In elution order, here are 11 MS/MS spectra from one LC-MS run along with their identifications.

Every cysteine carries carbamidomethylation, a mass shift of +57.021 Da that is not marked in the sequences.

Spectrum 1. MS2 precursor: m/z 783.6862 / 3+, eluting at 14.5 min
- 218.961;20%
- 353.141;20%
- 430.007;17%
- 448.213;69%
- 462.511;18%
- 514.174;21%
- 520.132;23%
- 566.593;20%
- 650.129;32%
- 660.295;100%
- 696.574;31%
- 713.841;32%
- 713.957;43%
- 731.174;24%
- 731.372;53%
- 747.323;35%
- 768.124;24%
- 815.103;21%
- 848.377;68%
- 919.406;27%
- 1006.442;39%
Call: SSPAENKGTPDGTTSATSPDTGDR
Estimated confidence: 0.90
Labelled peaks: 448.213 = y4, 660.295 = y6, 747.323 = y7, 848.377 = y8, 919.406 = y9, 1006.442 = y10

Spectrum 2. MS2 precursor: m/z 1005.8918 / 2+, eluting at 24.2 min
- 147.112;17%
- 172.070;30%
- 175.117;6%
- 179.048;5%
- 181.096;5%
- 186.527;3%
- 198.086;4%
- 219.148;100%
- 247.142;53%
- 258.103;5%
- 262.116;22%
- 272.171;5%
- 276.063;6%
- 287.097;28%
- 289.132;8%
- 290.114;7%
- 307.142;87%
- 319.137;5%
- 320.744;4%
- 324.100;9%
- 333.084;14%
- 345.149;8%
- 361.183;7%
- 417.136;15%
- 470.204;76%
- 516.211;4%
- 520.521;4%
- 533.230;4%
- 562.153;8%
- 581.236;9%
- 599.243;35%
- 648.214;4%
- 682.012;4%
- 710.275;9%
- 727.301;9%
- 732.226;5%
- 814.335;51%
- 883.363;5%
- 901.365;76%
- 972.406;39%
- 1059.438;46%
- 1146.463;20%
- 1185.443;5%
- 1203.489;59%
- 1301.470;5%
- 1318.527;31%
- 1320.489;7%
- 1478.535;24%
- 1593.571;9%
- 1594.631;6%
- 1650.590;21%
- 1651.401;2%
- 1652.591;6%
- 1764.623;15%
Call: VFNGDCDGSSASSQEYCK
Estimated confidence: 0.99
Labelled peaks: 147.112 = y1, 307.142 = y2, 470.204 = y3, 599.243 = y4, 727.301 = y5, 814.335 = y6, 901.365 = y7, 972.406 = y8, 1059.438 = y9, 1146.463 = y10, 1203.489 = y11, 1318.527 = y12, 1478.535 = y13, 1593.571 = y14, 1650.590 = y15, 1764.623 = y16, 247.142 = b2, 361.183 = b3, 533.230 = b5, 289.132 = y2-H2O, 290.114 = y2-NH3, 581.236 = y4-H2O, 710.275 = y5-NH3, 883.363 = y7-H2O, 1301.470 = y12-NH3, 516.211 = b5-NH3, 219.148 = a2, 172.070 = internal-NG, 262.116 = internal-FN, 276.063 = internal-DC, 287.097 = internal-NGD, 319.137 = internal-FNG, 324.100 = internal-YC, 333.084 = internal-GDC

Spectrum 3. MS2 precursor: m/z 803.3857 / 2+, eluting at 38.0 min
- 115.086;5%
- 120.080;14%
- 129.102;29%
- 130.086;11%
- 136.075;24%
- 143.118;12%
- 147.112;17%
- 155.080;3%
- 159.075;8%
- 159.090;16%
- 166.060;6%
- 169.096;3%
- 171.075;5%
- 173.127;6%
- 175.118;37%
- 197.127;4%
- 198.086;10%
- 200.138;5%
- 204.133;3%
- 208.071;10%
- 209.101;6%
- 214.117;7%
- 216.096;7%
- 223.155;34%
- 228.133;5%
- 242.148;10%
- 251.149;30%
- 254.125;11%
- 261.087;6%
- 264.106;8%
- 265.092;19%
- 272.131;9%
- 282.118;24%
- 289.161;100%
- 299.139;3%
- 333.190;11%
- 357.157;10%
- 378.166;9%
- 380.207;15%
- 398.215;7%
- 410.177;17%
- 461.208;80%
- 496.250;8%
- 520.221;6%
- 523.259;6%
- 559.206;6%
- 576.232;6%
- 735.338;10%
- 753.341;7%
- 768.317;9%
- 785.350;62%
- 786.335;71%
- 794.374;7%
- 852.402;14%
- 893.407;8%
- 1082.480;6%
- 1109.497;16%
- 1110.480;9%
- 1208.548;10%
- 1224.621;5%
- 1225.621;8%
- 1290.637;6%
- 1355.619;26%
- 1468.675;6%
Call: HLFVSESAFPNSDR
Estimated confidence: 0.90
Labelled peaks: 175.118 = y1, 735.338 = y6, 893.407 = y8, 1208.548 = y11, 1355.619 = y12, 251.149 = b2, 398.215 = b3, 272.131 = y2-H2O, 380.207 = b3-H2O, 223.155 = a2, 794.374 = parent-H2O 2+, 120.080 = imm. F

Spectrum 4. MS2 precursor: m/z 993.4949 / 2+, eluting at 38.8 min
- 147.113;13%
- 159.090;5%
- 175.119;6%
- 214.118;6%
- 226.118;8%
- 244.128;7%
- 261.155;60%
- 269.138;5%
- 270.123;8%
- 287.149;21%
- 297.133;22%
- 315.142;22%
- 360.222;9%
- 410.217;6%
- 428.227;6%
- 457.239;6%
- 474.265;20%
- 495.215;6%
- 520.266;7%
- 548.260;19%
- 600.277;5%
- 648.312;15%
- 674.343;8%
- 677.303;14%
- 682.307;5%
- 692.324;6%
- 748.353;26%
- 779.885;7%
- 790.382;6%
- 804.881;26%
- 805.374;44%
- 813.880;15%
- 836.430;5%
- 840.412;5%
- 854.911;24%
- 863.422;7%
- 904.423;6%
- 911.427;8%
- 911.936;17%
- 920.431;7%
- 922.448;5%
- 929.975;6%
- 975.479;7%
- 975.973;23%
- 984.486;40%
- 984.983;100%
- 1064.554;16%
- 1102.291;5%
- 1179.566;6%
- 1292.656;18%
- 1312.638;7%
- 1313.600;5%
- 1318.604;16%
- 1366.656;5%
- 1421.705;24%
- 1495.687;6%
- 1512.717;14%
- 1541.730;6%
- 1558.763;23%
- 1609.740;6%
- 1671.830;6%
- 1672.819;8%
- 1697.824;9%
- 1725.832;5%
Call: QWLHEIDRYAAENVNK
Estimated confidence: 0.99
Labelled peaks: 147.113 = y1, 261.155 = y2, 360.222 = y3, 474.265 = y4, 674.343 = y6, 1064.554 = y9, 1179.566 = y10, 1292.656 = y11, 1421.705 = y12, 1558.763 = y13, 779.885 = y13 2+, 1671.830 = y14, 836.430 = y14 2+, 315.142 = b2, 428.227 = b3, 922.448 = b7, 1312.638 = b10, 1512.717 = b12, 813.880 = b13 2+, 1725.832 = b14, 863.422 = b14 2+, 920.431 = b15 2+, 244.128 = y2-NH3, 457.239 = y4-NH3, 1541.730 = y13-NH3, 297.133 = b2-H2O, 410.217 = b3-H2O, 548.260 = b4-NH3, 677.303 = b5-NH3, 790.382 = b6-NH3, 904.423 = b7-H2O, 648.312 = b10-NH3 2+, 1366.656 = b11-NH3, 1495.687 = b12-NH3, 748.353 = b12-NH3 2+, 1609.740 = b13-NH3, 804.881 = b13-H2O 2+, 805.374 = b13-NH3 2+, 854.911 = b14-NH3 2+, 911.427 = b15-H2O 2+, 911.936 = b15-NH3 2+, 287.149 = a2, 1697.824 = a14, 984.486 = parent-H2O 2+, 984.983 = parent-NH3 2+, 214.118 = internal-NV, 495.215 = internal-HEID, 159.090 = imm. W

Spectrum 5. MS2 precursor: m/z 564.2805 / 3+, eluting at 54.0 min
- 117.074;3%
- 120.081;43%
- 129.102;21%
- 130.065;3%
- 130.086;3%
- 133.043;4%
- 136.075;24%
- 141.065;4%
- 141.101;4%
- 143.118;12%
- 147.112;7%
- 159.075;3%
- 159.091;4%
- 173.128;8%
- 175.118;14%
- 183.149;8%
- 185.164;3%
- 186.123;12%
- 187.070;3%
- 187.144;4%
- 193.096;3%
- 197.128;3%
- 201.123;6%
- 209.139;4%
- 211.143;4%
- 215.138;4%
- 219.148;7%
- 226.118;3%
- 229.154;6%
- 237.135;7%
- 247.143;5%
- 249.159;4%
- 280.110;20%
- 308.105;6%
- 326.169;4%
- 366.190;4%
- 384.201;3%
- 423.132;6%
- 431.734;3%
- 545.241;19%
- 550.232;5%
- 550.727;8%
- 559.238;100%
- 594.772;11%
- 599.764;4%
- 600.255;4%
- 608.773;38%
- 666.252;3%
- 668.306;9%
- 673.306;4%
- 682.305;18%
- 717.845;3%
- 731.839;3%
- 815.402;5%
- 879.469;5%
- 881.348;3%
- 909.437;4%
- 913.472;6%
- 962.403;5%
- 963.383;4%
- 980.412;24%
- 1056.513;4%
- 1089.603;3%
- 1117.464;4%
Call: CFDKDQSVHVFVLP
Estimated confidence: 0.99
Labelled peaks: 229.154 = y2, 308.105 = b2, 423.132 = b3, 666.252 = b5, 881.348 = b7, 980.412 = b8, 1117.464 = b9, 559.238 = b9 2+, 608.773 = b10 2+, 682.305 = b11 2+, 731.839 = b12 2+, 211.143 = y2-H2O, 962.403 = b8-H2O, 963.383 = b8-NH3, 550.232 = b9-H2O 2+, 550.727 = b9-NH3 2+, 599.764 = b10-H2O 2+, 600.255 = b10-NH3 2+, 673.306 = b11-H2O 2+, 133.043 = a1, 280.110 = a2, 209.139 = internal-VH-CO, 219.148 = internal-VF-CO, 237.135 = internal-VH, 247.143 = internal-VF, 384.201 = internal-HVF, 120.081 = imm. F

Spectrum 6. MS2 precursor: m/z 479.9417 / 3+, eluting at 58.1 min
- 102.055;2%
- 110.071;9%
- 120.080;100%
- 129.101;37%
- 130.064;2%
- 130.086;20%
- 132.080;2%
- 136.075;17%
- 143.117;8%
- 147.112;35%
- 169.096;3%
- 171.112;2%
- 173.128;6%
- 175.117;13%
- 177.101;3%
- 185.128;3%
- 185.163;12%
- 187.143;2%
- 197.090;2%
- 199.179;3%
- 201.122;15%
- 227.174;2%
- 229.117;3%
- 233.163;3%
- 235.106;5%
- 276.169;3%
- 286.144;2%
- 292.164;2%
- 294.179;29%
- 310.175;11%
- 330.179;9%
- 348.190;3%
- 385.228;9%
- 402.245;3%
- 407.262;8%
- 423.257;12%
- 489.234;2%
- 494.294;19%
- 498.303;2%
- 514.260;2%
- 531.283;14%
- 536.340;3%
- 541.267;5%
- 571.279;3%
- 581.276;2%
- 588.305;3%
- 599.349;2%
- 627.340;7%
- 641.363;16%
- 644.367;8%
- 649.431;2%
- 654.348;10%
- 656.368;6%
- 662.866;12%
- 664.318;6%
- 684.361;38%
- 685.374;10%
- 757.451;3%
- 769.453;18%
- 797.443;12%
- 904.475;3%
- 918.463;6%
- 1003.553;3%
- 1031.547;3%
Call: IVREEGLFSLFK
Estimated confidence: 0.99
Labelled peaks: 147.112 = y1, 294.179 = y2, 407.262 = y3, 494.294 = y4, 641.363 = y5, 662.866 = y11 2+, 498.303 = b4, 627.340 = b5, 684.361 = b6, 797.443 = b7, 1031.547 = b9, 129.101 = y1-H2O, 130.086 = y1-NH3, 276.169 = y2-H2O, 654.348 = y11-NH3 2+, 185.163 = a2, 599.349 = a5, 656.368 = a6, 769.453 = a7, 1003.553 = a9, 143.117 = internal-GL-CO, 171.112 = internal-GL, 173.128 = internal-SL-CO, 201.122 = internal-SL, 235.106 = internal-FS, 330.179 = internal-LFS-H2O, 348.190 = internal-LFS, 514.260 = internal-VREE, 102.055 = imm. E, 120.080 = imm. F

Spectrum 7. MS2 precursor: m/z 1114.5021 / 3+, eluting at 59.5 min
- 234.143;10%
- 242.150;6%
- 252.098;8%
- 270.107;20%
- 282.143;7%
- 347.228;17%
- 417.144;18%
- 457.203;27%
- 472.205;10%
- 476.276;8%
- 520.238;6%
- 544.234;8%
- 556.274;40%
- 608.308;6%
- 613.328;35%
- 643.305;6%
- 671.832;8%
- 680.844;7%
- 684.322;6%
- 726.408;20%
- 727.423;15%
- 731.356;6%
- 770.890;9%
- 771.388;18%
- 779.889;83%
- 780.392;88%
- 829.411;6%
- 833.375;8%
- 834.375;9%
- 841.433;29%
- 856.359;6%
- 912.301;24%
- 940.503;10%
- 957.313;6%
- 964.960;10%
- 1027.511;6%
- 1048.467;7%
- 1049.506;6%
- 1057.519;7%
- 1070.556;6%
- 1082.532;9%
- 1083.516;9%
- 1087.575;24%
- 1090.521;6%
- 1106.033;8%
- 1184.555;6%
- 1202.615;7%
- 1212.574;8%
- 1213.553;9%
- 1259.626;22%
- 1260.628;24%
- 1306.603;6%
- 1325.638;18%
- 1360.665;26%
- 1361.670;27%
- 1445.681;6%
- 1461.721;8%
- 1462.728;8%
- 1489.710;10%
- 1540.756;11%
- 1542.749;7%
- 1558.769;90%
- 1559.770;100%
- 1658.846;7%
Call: [Acetyl]-ASSM[Oxidation]SM[Oxidation]NETGASPSSGGAVPTTGDFVDLHELSK
Estimated confidence: 0.99
Labelled peaks: 234.143 = y2, 347.228 = y3, 476.276 = y4, 613.328 = y5, 726.408 = y6, 841.433 = y7, 940.503 = y8, 1087.575 = y9, 1202.615 = y10, 1259.626 = y11, 1360.665 = y12, 680.844 = y12 2+, 1461.721 = y13, 731.356 = y13 2+, 1558.769 = y14, 779.889 = y14 2+, 829.411 = y15 2+, 1057.519 = y21 2+, 912.301 = b8, 1070.556 = y9-NH3, 671.832 = y12-H2O 2+, 1540.756 = y14-H2O, 770.890 = y14-H2O 2+, 771.388 = y14-NH3 2+, 1445.681 = y29-NH3 2+, 270.107 = b3-H2O, 417.144 = b4-H2O, 457.203 = internal-PSSGGA, 472.205 = internal-PTTGD, 780.392 = y14 2+ isotope, 1260.628 = y11 isotope, 1361.670 = y12 isotope, 1462.728 = y13 isotope, 1559.770 = y14 isotope

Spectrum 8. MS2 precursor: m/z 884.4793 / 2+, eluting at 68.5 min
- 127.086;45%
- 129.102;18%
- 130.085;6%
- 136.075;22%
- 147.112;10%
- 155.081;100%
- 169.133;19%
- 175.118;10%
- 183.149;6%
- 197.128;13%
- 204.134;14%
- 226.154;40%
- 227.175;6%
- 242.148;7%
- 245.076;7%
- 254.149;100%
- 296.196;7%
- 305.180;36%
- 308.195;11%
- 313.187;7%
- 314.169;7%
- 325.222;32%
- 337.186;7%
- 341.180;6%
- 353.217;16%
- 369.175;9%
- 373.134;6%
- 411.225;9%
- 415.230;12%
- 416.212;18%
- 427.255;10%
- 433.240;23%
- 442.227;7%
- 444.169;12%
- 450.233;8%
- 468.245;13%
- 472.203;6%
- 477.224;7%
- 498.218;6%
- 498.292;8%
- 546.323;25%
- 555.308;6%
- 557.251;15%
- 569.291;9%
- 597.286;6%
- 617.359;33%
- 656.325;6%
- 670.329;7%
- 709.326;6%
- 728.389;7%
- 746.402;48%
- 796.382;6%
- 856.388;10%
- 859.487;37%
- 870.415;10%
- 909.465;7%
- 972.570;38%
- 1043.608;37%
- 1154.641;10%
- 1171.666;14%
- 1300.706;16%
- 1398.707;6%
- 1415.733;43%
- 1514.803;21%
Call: GPVVDEQALIEALQTGK
Estimated confidence: 0.99
Labelled peaks: 147.112 = y1, 204.134 = y2, 305.180 = y3, 433.240 = y4, 546.323 = y5, 617.359 = y6, 746.402 = y7, 859.487 = y8, 972.570 = y9, 1043.608 = y10, 1171.666 = y11, 1300.706 = y12, 1415.733 = y13, 1514.803 = y14, 155.081 = b2, 254.149 = b3, 353.217 = b4, 468.245 = b5, 597.286 = b6, 796.382 = b8, 909.465 = b9, 129.102 = y1-H2O, 130.085 = y1-NH3, 415.230 = y4-H2O, 416.212 = y4-NH3, 728.389 = y7-H2O, 1154.641 = y11-NH3, 1398.707 = y13-NH3, 450.233 = b5-H2O, 127.086 = a2, 226.154 = a3, 325.222 = a4, 569.291 = a6, 169.133 = internal-PV-CO, 197.128 = internal-PV, 227.175 = internal-LI, 242.148 = internal-LQ, 245.076 = internal-DE, 296.196 = internal-PVV, 313.187 = internal-QAL, 314.169 = internal-VVD, 373.134 = internal-DEQ, 411.225 = internal-PVVD, 427.255 = internal-ALIE, 442.227 = internal-EQAL, 444.169 = internal-DEQA, 472.203 = internal-VDEQ

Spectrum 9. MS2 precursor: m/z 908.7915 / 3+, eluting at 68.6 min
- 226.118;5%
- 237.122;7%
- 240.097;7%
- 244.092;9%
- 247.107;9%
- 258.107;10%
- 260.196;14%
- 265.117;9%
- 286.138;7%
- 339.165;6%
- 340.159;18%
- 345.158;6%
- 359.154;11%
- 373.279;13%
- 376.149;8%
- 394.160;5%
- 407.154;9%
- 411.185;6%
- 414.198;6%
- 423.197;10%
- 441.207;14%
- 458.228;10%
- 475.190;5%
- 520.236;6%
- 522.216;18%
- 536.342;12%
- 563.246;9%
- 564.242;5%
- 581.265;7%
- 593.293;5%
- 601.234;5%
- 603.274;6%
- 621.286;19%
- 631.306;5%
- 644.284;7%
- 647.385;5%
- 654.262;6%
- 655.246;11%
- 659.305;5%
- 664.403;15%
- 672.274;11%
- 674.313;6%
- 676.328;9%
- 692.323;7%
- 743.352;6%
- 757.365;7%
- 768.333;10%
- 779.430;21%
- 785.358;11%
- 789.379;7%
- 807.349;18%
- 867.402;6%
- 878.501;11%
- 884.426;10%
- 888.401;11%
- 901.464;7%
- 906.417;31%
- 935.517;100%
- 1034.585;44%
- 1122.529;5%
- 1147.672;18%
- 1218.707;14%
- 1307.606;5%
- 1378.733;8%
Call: YTEQVADVPAGNTCALVGVDQYLLK
Estimated confidence: 0.99
Labelled peaks: 260.196 = y2, 373.279 = y3, 536.342 = y4, 664.403 = y5, 779.430 = y6, 878.501 = y7, 935.517 = y8, 1034.585 = y9, 1147.672 = y10, 1218.707 = y11, 1378.733 = y12, 265.117 = b2, 394.160 = b3, 522.216 = b4, 621.286 = b5, 692.323 = b6, 807.349 = b7, 906.417 = b8, 901.464 = y17-NH3 2+, 247.107 = b2-H2O, 376.149 = b3-H2O, 603.274 = b5-H2O, 674.313 = b6-H2O, 888.401 = b8-H2O, 237.122 = a2, 593.293 = a5, 226.118 = internal-PAG, 240.097 = internal-EQ-H2O, 244.092 = internal-DQ, 258.107 = internal-EQ, 286.138 = internal-VAD, 340.159 = internal-PAGN, 345.158 = internal-CAL, 359.154 = internal-TEQ, 407.154 = internal-DQY, 414.198 = internal-QVAD, 441.207 = internal-PAGNT, 520.236 = internal-DQYL, 601.234 = internal-PAGNTC

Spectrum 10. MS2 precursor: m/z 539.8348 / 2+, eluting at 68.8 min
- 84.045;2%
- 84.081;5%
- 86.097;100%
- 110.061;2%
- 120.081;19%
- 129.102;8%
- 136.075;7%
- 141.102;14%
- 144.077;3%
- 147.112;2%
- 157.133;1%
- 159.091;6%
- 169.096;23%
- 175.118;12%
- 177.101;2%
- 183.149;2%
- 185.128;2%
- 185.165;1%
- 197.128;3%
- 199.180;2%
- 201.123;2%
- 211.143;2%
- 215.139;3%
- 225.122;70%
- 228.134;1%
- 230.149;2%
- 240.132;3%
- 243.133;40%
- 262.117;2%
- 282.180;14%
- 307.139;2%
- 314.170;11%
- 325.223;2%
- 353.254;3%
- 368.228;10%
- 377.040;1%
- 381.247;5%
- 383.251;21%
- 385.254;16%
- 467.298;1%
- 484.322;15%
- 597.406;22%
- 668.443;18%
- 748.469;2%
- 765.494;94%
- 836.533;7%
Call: [Acetyl]-SIAPAIVPLR
Estimated confidence: 0.99
Labelled peaks: 175.118 = y1, 385.254 = y3, 484.322 = y4, 597.406 = y5, 668.443 = y6, 765.494 = y7, 383.251 = y7 2+, 836.533 = y8, 243.133 = b2, 314.170 = b3, 368.228 = y3-NH3, 467.298 = y4-NH3, 748.469 = y7-NH3, 225.122 = b2-H2O, 215.139 = a2, 141.102 = internal-AP-CO, 157.133 = internal-IA-CO, 169.096 = internal-AP, 183.149 = internal-PL-CO, 185.128 = internal-IA, 197.128 = internal-VP, 211.143 = internal-PL, 240.132 = internal-APA, 282.180 = internal-IAP, 381.247 = internal-PAIV, 86.097 = imm. L/I

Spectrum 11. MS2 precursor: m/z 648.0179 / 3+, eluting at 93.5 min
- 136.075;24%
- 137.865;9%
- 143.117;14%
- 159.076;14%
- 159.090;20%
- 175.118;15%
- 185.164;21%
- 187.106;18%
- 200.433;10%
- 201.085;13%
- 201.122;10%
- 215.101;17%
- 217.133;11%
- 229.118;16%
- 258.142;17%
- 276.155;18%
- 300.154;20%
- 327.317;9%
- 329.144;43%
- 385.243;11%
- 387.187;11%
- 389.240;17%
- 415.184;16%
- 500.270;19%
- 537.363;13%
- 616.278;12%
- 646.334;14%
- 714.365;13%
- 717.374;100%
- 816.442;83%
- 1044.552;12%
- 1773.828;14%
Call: VDLDASLLADLVAEQLEK
Estimated confidence: 0.90
Labelled peaks: 276.155 = y2, 389.240 = y3, 646.334 = y5, 717.374 = y6, 816.442 = y7, 1044.552 = y9, 215.101 = b2, 714.365 = b7, 258.142 = y2-H2O, 500.270 = y4-NH3, 187.106 = a2, 159.076 = internal-AS, 201.085 = internal-AE, 201.122 = internal-SL, 229.118 = internal-DL, 300.154 = internal-LDA, 329.144 = internal-AEQ, 385.243 = internal-ASLL, 387.187 = internal-LDAS, 415.184 = internal-DLDA

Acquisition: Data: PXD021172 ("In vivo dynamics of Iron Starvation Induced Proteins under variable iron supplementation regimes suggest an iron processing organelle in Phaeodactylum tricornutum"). Derived from Phaeodactylum tricornutum. Protein cleavage by trypsin. Tandem mass spectra were obtained on Q Exactive Plus.